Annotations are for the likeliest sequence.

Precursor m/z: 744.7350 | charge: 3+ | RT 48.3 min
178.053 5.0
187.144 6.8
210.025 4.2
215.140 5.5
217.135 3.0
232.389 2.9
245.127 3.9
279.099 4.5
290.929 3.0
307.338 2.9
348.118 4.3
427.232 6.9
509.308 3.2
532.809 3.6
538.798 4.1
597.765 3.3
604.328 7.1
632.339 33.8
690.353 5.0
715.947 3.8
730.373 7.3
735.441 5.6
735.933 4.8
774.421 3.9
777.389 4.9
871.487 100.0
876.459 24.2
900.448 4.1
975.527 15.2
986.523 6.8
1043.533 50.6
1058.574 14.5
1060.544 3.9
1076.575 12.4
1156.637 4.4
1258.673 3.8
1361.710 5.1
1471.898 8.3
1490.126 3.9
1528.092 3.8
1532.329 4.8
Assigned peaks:
604.328,y5
871.487,y8
1043.533,y10
632.339,b6
876.459,b8
975.527,b9
1076.575,b10
1361.710,b13
1058.574,b10-H2O
187.144,internal TL-CO
215.140,internal TL
217.135,internal PF-CO
245.127,internal PF
Interpretation: KEGAFVPFVTLGDPGIEQSLK (prob. 0.90)
Mods: none
Chemical formula: C103H162N24O31
Calculated monoisotopic mass: 2231.1838 Da
Mass error: -0.3 ppm
Precursor neutral mass: 2231.183 Da

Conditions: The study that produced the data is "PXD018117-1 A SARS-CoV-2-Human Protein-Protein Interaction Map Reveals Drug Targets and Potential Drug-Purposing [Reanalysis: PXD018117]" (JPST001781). Digestion of the proteins employed trypsin. These spectra were measured on Q Exactive Plus.